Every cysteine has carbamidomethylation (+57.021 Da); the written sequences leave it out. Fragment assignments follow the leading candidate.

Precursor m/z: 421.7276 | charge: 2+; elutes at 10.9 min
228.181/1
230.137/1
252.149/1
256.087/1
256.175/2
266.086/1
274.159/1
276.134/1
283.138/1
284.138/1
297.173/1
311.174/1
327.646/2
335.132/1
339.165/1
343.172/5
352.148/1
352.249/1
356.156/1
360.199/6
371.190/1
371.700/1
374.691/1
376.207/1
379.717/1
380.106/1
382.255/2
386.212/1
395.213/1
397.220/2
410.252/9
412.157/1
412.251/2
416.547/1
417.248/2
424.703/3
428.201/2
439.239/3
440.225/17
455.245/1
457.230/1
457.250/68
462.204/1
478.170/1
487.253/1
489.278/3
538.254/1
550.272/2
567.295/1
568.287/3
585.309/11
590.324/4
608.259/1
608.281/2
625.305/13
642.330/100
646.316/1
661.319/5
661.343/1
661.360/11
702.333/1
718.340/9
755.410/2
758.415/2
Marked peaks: y3 (360.199), y4 (457.250), y5 (585.309), y6 (642.330), y7 (755.410), y3-NH3 (343.172), y4-H2O (439.239), y4-NH3 (440.225), y5-NH3 (568.287), y6-NH3 (625.305), internal GQP (283.138)
ID: SLGQPNAR (confidence 0.99)
Chemical formula: C34H59N13O12
Monoisotopic mass: 841.4406 Da
Bonds covered: 5 of 7
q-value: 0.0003
From protein: Lipoprotein (CCNA_03167, A0A0H3CCJ3)
Location: 77-84

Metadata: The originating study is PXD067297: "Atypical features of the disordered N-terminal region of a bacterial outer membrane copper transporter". The origin of the sample is Caulobacter vibrioides NA1000. Conditions of this sample: strain: NA1000; medium: PYE. Enzymatic digestion was performed using trypsin. Data acquired on timsTOF Pro.